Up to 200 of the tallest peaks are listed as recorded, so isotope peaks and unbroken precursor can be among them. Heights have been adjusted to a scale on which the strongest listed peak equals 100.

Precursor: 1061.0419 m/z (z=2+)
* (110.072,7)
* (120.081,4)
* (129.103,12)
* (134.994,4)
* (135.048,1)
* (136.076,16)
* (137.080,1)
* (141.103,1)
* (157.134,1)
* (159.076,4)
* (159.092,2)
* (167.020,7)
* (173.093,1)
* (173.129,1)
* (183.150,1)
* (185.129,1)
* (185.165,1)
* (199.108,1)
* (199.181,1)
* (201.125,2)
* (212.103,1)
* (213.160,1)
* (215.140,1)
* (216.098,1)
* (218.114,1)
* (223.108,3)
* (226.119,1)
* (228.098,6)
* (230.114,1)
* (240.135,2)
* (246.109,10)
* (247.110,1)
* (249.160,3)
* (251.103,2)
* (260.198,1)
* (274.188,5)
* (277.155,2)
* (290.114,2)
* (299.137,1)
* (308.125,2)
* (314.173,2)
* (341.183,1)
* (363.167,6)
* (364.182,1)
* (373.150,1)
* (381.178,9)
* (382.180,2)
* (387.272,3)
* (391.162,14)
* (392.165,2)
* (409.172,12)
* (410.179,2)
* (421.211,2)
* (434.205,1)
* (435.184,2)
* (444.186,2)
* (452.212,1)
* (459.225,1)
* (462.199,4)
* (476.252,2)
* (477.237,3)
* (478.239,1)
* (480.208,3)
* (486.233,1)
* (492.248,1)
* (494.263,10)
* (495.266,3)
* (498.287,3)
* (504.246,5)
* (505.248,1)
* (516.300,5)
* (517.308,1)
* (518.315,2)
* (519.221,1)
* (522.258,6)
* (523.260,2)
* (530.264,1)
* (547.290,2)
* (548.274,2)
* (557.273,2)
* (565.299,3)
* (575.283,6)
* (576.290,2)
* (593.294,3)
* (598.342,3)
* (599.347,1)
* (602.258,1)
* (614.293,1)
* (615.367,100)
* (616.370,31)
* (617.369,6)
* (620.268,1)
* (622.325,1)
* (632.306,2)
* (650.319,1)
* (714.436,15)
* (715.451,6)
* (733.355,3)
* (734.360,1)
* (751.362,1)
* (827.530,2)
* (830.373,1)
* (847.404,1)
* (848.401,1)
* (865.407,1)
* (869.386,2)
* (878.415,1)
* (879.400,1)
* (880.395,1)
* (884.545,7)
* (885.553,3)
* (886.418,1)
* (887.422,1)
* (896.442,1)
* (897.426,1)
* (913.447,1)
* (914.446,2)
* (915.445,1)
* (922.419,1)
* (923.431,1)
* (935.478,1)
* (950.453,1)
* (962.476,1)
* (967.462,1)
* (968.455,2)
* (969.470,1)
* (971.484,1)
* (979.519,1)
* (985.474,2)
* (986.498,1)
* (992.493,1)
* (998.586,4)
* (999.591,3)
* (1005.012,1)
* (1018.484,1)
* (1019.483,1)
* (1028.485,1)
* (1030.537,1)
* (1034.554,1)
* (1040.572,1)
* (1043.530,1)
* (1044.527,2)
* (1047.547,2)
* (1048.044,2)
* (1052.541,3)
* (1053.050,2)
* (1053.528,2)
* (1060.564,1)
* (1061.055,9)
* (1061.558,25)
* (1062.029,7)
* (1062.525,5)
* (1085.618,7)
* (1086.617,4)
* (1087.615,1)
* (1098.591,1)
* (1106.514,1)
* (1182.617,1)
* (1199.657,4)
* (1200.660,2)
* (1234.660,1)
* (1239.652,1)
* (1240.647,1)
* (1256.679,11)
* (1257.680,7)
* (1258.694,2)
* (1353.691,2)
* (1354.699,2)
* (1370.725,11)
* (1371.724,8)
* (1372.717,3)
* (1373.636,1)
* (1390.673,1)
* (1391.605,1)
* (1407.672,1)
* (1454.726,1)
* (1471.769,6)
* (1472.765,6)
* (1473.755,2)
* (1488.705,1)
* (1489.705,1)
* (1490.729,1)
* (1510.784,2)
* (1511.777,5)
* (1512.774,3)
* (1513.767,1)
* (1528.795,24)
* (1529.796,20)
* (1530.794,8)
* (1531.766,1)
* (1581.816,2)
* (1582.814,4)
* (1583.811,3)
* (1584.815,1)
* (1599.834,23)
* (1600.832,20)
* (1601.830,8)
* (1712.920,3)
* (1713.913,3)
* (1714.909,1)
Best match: TGSYIAGTNGNSNGLVPMLRV
Match confidence: 99%
Modifications: none
Calculated monoisotopic mass: 2120.0684 Da
Precursor error: +0.4 ppm
Intensity explained: 72%
Protein match: Ribonucleoside-diphosphate reductase large subunit (RRM1, P23921)
Protein's organism: Homo sapiens
Measured neutral mass: 2120.069 Da
Stretches of unproven order: T1-G2, G14-L15, R20-V21
Peak labels: 615.367 y5 | 616.370 y5 M+1 | 1528.795 y15 | 1599.834 y16 | 1529.796 y15 M+1 | 1600.832 y16 M+1 | 136.076 Imm-Y | 714.436 y6 | 391.162 b4-H2O | 409.172 b4 | 1256.679 y12 | 1370.725 y13 | 494.263 a5 | 246.109 b3 | 381.178 a4 | 1371.724 y13 M+1 | 1530.794 y15 M+2 | 1601.830 y16 M+2 | 1085.618 y10 | 1257.680 y12 M+1 | 884.545 y8 | 1471.769 y14 | 522.258 b5 | 617.369 y5 M+2 | 228.098 b3-H2O | 575.283 b6-H2O | 1472.765 y14 M+1 | 274.188 y2 | 1511.777 y15-NH3 | 504.246 b5-H2O | 1086.617 y10 M+1 | 1582.814 y16-NH3 | 998.586 y9 | 1199.657 y11 | 159.076 b2 | 387.272 y3 | 598.342 y5-NH3 | 885.553 y8 M+1 | 249.160 int(YI-CO) | 1372.717 y13 M+2 | 565.299 a6 | 1583.811 y16-NH3 M+1 | 593.294 b6 | 495.266 a5 M+1 | 1712.920 y17 | 1512.774 y15-NH3 M+1 | 223.108 int(SY-CO) | 1713.913 y17 M+1 | 733.355 b8-H2O | 999.591 y9 M+1 | 1052.541 p-NH3^2 | 498.287 int(PMLR) | 290.114 int(GSY-H2O) | 251.103 int(SY) | 1258.694 y12 M+2 | 392.165 b4-H2O M+1 | 518.315 y4 | 1200.660 y11 M+1 | 632.306 b7-H2O | 410.179 b4 M+1 | 1473.755 y14 M+2 | 1510.784 y15-H2O | 523.260 b5 M+1 | 277.155 int(YI) | 1581.816 y16-H2O | 308.125 int(GSY) | 576.290 b6-H2O M+1 | 1354.699 y13-NH3 M+1 | 1353.691 y13-NH3 | 382.180 a4 M+1 | 421.211 int(GSYI) | 1053.050 p-NH3^2 M+1 | 373.150 int(NGNS) | 1087.615 y10 M+2 | 847.404 b9-H2O | 1240.647 y12-NH3 M+1 | 751.362 b8 | 1489.705 b16-NH3 | 1714.909 y17 M+2 | 185.165 int(LV-CO) | 734.360 b8-H2O M+1 | 185.129 int(IA) | 212.103 int(AGT-H2O) | 848.401 b9-H2O M+1 | 247.110 b3 M+1 | 137.080 Imm-Y M+1 | 622.325 a7 | 865.407 b9 | 1584.815 y16-NH3 M+2 | 1513.767 y15-NH3 M+2 | 599.347 y5-NH3 M+1 | 218.114 a3 | 213.160 int(LV) | 1239.652 y12-NH3 | 650.319 b7 | 230.114 int(AGT) | 1488.705 b16-H2O | 157.134 int(IA-CO) | 505.248 b5-H2O M+1 | 216.098 int(TN)

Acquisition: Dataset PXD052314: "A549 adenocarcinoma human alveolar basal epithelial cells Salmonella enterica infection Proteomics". The study covers Escherichia coli and Homo sapiens. Experimental condition: strain: A549; material: cells. A protease was not used on the sample before the peptides were measured. The mass spectrometer used was Orbitrap Exploris 480, with HCD as the fragmentation method.